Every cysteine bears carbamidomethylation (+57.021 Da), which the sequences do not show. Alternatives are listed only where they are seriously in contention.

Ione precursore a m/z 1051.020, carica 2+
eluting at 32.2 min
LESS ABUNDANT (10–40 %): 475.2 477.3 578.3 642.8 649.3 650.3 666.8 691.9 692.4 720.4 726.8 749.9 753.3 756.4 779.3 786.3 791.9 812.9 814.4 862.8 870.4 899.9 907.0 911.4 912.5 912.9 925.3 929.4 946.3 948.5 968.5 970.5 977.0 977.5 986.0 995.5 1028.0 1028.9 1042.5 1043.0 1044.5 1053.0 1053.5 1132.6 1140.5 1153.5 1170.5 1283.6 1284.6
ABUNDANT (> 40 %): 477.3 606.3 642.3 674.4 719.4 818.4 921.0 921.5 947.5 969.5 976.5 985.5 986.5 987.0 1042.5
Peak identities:
y4 477.3
y5 606.3
y6 719.4
y7 818.4
y10 1132.6
b6 756.4
b7 870.4
b8 969.5
b10 1170.5
b11 1283.6
b11++ 642.3
b14++ 812.9
b16++ 921.0
b17++ 985.5
b10-NH3 1153.5
precursor-H2O++ 1042.5
y6 13C 720.4
b8 13C 970.5
b11 13C 1284.6
Leading candidate: RVENQENVSNLVIEDTEL
Confidence: confident, 99%
Modified residues: none
Calculated mass: 2100.0335 Da
Intensity explained: 41%
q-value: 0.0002
From protein: Adenylyl cyclase-associated protein 1 (CAP1, Q01518)
Observed mass: 2100.025 Da

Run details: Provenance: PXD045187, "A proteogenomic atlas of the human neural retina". Biological source: Homo sapiens. Recorded for this sample: material: neural retina; clinical group: healthy (no visual impairment). Digested with chymotrypsin. The measurements were made on timsTOF Pro 2. Low-resolution MS/MS; allow 0.5 m/z on fragment masses.